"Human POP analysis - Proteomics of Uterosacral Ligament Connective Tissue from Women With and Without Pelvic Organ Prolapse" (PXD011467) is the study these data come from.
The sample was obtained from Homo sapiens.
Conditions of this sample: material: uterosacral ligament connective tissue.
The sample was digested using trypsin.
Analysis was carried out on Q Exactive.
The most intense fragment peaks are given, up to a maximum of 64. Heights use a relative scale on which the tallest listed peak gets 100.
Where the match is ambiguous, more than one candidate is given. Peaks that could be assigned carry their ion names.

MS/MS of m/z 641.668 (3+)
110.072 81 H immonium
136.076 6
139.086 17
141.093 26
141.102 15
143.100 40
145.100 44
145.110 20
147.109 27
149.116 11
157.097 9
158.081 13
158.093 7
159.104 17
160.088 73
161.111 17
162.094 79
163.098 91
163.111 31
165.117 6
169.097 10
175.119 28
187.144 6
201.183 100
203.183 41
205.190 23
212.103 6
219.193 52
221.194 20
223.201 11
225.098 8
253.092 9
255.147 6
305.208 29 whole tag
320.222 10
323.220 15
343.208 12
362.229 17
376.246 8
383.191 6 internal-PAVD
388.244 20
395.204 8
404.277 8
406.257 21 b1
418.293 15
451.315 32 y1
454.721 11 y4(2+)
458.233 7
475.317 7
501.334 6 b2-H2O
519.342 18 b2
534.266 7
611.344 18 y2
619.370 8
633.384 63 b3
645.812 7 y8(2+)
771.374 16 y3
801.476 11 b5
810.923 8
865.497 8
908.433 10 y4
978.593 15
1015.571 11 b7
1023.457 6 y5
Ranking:
1) (+304.21)-TINPAVDHC(+57.02)C(+57.02)K(+304.21), probability 0.99
PTMs: an iTRAQ 8-plex tag on the N-terminus, carbamidomethylation on C9, carbamidomethylation on C10 and an iTRAQ 8-plex tag on K11
Matched intensity: 25%
Bond coverage: 9 of 10
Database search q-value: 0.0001
Species: Homo sapiens
Order not fixed by the main ion series: P4-A5